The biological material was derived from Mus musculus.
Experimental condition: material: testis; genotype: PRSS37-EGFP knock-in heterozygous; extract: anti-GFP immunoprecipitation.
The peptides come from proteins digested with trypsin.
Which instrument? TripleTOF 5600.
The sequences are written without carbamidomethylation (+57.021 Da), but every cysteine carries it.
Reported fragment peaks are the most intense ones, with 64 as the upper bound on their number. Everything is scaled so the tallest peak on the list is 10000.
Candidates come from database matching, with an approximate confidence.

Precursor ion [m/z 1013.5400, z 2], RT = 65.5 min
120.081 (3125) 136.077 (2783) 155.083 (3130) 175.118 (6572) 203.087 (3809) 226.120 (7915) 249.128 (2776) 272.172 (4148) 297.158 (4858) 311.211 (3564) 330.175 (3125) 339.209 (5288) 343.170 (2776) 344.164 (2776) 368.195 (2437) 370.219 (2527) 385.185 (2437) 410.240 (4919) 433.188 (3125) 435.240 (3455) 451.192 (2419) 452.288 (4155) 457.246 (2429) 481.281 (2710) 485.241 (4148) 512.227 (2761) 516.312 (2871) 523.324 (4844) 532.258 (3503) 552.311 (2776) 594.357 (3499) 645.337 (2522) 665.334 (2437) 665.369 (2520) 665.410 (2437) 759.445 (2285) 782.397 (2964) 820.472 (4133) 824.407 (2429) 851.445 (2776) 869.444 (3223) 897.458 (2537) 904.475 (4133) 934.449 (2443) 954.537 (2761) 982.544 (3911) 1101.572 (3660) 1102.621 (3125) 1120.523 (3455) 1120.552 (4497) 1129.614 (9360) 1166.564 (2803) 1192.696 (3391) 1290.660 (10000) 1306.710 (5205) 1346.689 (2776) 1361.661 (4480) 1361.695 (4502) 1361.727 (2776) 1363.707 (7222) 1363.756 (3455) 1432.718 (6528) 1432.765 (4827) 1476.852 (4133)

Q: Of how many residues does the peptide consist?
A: It has 21 residues.

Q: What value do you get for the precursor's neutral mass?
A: M = (m/z − 1.00728) × 2 = 2025.065 Da.

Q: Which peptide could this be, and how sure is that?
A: APGALLAAAGLSESATEIVER
ID confidence: almost certain

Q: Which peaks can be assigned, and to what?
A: y(1)+ 175.118 | b(3)+ 226.120 | b(4)+ 297.158 | b(5)+ 410.240 | int PGALL 452.288 | y(4)+ 516.312 | b(6)+ 523.324 | b(7)+ 594.357 | b(8)+ 665.410 | y(8)+ 904.475 | y(10)+ 1120.552 | y(12)+ 1290.660 | y(13)+ 1361.695 | b(16)-H2O+ 1363.707 | y(14)+ 1432.718

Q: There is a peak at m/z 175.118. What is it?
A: The annotation at m/z 175.118 is y(1)+, which stands for the last residue (R), charge 1+.

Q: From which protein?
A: Vacuolar protein sorting-associated protein 51 homolog (Vps51, Q3UVL4), residues 381 to 401.

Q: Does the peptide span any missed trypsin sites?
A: None.

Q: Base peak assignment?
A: m/z: 1290.660 | Ion: y(12)+ | Description: the last 12 residues (GLSESATEIVER), charge 1+